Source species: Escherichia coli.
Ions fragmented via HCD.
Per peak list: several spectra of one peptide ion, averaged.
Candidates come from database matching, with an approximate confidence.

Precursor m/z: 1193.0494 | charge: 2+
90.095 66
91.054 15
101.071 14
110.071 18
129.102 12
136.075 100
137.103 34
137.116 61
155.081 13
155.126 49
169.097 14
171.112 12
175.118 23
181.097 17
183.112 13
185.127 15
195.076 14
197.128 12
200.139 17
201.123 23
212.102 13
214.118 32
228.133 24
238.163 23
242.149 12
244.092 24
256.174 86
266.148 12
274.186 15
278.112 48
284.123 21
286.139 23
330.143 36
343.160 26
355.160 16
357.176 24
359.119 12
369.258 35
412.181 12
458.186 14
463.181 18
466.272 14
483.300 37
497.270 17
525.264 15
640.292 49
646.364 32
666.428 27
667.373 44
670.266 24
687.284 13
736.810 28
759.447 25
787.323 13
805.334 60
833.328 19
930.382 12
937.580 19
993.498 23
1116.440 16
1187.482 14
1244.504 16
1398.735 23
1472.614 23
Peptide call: VNEDEM(cam)Y(cam)PGEAGIDIYNLTK, 50%
Peak annotations: 136.08 (imm. Y) | 214.12 (b2) | 343.16 (b3) | 458.19 (b4) | 129.10 (y1-H2O)